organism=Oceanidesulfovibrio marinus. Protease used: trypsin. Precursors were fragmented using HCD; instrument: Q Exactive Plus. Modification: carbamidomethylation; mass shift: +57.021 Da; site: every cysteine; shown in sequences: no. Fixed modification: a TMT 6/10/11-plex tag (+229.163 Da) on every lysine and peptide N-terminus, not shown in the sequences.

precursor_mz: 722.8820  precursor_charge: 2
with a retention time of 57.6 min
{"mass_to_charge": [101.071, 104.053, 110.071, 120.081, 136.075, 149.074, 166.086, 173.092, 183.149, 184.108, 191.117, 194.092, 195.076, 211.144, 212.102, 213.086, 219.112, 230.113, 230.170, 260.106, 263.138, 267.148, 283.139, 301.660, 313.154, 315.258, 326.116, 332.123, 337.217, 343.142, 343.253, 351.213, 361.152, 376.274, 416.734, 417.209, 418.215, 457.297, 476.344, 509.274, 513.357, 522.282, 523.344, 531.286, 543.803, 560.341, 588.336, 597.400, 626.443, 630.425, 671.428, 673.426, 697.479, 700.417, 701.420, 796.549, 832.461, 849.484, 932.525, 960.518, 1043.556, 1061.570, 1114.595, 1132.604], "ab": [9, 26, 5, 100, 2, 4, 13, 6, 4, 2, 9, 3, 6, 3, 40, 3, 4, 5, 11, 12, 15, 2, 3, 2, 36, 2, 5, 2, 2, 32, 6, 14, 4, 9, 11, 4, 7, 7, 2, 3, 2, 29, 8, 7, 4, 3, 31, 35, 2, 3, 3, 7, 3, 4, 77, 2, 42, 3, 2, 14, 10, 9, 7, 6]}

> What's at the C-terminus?
F (phenylalanine).

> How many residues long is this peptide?
Length: 10 residues.

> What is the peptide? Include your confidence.
INMIMQTAFF (prob. 99%)

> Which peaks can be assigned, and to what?
- 101.071: imm Q
- 104.053: imm M
- 120.081: imm F
- 166.086: y1
- 173.092: internal-TA
- 191.117: internal-AF-28
- 212.102: internal-QT-18
- 219.112: internal-AF
- 230.113: internal-QT
- 230.170: whole tag
- 260.106: internal-MQ
- 313.154: y2
- 315.258: a1
- 343.142: internal-MQT-18
- 343.253: b1
- 361.152: internal-MQT
- 457.297: b2
- 560.341: a3
- 588.336: b3
- 673.426: a4
- 701.420: b4
- 832.461: b5
- 932.525: a6
- 960.518: b6
- 1043.556: b7-18
- 1061.570: b7
- 1114.595: b8-18
- 1132.604: b8

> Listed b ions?
b1, b2, b3, b4, b5, b6, b7 and b8.

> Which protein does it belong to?
Pyruvate:ferredoxin oxidoreductase (nifJ, A0ABX6NC80), residues 556 to 565.

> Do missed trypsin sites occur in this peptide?
None present.

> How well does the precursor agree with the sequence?
The m/z should be 722.8801 in theory, so the error is +2.6 ppm.